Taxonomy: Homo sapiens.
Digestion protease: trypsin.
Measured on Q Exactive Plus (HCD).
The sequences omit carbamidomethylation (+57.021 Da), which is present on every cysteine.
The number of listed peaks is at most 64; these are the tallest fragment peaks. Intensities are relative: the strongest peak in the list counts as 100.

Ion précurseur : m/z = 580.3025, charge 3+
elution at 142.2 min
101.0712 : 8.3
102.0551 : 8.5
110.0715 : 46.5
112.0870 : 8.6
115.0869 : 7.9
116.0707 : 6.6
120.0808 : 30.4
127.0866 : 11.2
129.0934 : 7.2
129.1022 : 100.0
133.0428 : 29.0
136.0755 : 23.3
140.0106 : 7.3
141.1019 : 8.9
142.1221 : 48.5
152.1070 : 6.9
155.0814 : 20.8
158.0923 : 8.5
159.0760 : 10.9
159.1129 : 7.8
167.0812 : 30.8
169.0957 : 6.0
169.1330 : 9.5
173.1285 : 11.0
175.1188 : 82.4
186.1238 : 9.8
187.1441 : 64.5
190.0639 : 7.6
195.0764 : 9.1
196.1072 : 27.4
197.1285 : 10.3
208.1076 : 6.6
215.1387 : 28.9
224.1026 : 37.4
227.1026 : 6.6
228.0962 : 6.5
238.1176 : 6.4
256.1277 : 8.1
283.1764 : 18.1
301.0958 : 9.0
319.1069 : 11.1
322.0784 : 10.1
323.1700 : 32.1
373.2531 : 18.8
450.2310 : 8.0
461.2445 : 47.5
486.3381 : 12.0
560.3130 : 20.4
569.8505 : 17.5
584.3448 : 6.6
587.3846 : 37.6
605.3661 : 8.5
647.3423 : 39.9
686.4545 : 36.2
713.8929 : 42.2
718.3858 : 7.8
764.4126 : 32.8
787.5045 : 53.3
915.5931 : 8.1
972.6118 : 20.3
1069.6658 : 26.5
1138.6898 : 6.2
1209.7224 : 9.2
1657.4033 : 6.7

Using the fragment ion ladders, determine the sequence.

The precursor has m/z 580.3025 and charge 3+, which gives a neutral mass of 1737.886 Da.

y ladder, starting at 19.018 for water plus a proton, read from the C-terminus:
y1 175.1188: +156.1010 = R
y3 373.2531: +198.1343 = maybe V + V
y4 486.3381: +113.0850 = L/I
y5 587.3846: +101.0465 = T
y6 686.4545: +99.0699 = V
y7 787.5045: +101.0500 = T
y8 915.5931: +128.0886 = K
y9 972.6118: +57.0187 = G
y10 1069.6658: +97.0540 = P
How far from the last y ion to MH+? 669.23 = an open gap

The steps fix {669.23}PGKTVTL{198.1343}R, where a mass stands for residues that they leave open. L = Leu or Ile.

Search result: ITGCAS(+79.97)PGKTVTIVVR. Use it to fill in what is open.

ITGC(+57.02)AS(+79.97) weighs 669.219, for the gap of 669.23.
VV weighs 198.137, for the gap of 198.1343.
Total: 1737.885 Da calculated, 1737.886 Da from the precursor.

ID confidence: 0.99
Peak labels: 175.1188 = y1, 373.2531 = y3, 486.3381 = y4, 587.3846 = y5, 686.4545 = y6, 787.5045 = y7, 915.5931 = y8, 972.6118 = y9, 1069.6658 = y10, 215.1387 = b2, 158.0923 = y1-NH3, 1138.6898 = y11-H3PO4, 569.8505 = y11-H3PO4^2, 1209.7224 = y12-H3PO4, 605.3661 = y12-H3PO4^2, 713.8929 = y14-H3PO4^2, 764.4126 = y15-H3PO4^2, 197.1285 = b2-H2O, 187.1441 = a2, 283.1764 = internal PGK, 301.0958 = internal TGC-H2O, 319.1069 = internal TGC, 322.0784 = internal S(+79.97)PG, 112.0870 = imm R-NH3, 133.0428 = imm C(cam)